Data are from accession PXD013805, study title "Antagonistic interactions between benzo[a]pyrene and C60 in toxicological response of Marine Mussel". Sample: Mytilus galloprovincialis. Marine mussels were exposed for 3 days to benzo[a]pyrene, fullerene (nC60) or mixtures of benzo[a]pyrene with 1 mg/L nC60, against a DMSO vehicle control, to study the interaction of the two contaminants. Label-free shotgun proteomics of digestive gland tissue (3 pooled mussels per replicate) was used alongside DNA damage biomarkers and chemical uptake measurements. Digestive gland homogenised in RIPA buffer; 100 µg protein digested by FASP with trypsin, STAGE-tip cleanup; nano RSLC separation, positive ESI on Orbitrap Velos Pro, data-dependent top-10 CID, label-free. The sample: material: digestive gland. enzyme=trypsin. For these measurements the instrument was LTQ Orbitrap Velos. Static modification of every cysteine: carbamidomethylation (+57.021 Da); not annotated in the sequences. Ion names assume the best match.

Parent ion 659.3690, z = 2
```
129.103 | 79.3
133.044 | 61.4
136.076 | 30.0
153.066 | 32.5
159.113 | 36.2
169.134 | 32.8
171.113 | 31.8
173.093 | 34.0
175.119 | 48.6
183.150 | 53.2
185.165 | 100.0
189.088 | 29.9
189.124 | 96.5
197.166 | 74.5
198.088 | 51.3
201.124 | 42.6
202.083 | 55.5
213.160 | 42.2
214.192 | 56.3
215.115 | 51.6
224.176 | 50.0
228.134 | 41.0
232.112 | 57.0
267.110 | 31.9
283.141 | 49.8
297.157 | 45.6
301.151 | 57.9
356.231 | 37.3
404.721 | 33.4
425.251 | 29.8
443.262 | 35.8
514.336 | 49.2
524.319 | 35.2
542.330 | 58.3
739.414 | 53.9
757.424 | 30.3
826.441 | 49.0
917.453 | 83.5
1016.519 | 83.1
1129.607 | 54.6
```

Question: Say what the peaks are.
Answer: [(133.044, "C(cam) immonium"), (171.113, "y2-H2O"), (189.124, "y2"), (214.192, "a2"), (224.176, "b2-H2O"), (283.141, "internal-NSV-H2O"), (301.151, "internal-NSV"), (356.231, "b3"), (425.251, "b4-H2O"), (443.262, "b4"), (514.336, "a5"), (524.319, "b5-H2O"), (542.330, "b5"), (739.414, "b8-H2O"), (757.424, "b8"), (917.453, "b9"), (1016.519, "b10"), (1129.607, "b11")]

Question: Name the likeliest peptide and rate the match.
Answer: KINSVGGTCVLVA (99%)

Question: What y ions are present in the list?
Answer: y2.

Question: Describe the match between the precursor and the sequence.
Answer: The m/z calculates to 659.3634, so the error is +8.5 ppm.